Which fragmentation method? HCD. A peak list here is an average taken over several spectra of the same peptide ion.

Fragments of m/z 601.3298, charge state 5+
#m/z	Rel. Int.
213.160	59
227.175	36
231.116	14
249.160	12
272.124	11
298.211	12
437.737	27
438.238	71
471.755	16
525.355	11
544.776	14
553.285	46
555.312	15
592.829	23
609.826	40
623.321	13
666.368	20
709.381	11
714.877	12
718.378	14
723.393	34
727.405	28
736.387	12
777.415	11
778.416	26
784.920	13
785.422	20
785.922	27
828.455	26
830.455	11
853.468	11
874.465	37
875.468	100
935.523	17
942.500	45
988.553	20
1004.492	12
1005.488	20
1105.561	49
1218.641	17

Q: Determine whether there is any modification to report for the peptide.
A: Negative.

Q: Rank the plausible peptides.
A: LLAEAGYTADKPLTINLLYNTSDLHKK
Reliability: almost certain, 99%

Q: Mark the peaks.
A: y4 525.355; y6 +SD 727.405; y7 +T 828.455; y8 +N 942.500; y8++ 471.755; y9 +Y 1105.561; y9++ 553.285; y10 +L 1218.641; y10++ 609.826; y11++ +L 666.368; y12++ +N 723.393; y14++ +TI 830.455; y16++ +PL 935.523; b2 +LL 227.175; b3 +A 298.211; b6 +EAG 555.312; b7 +Y 718.378; b10 +TAD 1005.488; y9-NH3++ 544.776; y12-NH3++ 714.877; internal AEA 272.124

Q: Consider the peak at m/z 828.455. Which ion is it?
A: The annotation at m/z 828.455 is y7, which stands for the last 7 residues (TSDLHKK), charge 1+.